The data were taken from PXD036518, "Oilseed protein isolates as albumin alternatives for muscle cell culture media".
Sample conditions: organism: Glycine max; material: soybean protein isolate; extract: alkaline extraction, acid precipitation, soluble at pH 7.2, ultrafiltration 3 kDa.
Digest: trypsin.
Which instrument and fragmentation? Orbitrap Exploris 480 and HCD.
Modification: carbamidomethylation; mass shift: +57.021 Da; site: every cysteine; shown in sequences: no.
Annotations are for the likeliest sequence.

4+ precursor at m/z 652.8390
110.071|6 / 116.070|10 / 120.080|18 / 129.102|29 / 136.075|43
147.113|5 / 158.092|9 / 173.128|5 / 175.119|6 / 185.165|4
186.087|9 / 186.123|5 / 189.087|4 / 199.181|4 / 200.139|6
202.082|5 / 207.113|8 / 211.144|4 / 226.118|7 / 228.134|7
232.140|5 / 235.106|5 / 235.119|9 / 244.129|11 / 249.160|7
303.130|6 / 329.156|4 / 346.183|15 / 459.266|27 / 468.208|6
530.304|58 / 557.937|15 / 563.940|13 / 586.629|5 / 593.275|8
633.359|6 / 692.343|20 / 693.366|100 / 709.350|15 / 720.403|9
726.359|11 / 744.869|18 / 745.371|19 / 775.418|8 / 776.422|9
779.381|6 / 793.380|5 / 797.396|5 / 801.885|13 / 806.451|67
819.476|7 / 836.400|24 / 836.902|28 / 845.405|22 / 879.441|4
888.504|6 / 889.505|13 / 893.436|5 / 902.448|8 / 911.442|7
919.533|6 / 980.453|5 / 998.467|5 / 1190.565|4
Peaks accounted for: y_6 (693.366), y_7 (806.451), y_5 (530.304), imm. Y (136.075), b_15-H2O 2+ isotope (836.902), y_4 (459.266), b_15-H2O 2+ (836.400), b_15 2+ (845.405), b_6 (692.343), b_13 2+ isotope (745.371), b_13 2+ (744.869), imm. F (120.080), b_12 2+ (709.350), y_3 (346.183), b_15 3+ (563.940), b_14 2+ (801.885), b_2 (244.129), internal-PHYTLN (726.359), internal-NA (186.087), y_1-NH3 (158.092), internal-PH (235.119), b_5 (593.275), internal-YA-CO (207.113), b_2-H2O (226.118), internal-LN (228.134), y_8 (919.533), imm. H (110.071), y_1 (175.119), internal-LN-CO (200.139), internal-NS (202.082), b_14-NH3 2+ (793.380), b_16-NH3 2+ (893.436), internal-YA (235.106), y_2 (232.140), b_10 (1190.565), y_3-NH3 (329.156)
ID: KN(deam)AMFVPHYTLNANSIIYALNGR, probability 95%
Chemical formula: C118H182N32O33S; Error: +0.0 ppm; Cleavages seen: 15 of 22; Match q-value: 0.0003; Species: Glycine max; Measured neutral mass: 2607.327 Da; Order not shown by the fragments: K1-N2, A3-F5, P7-T10, L11-N12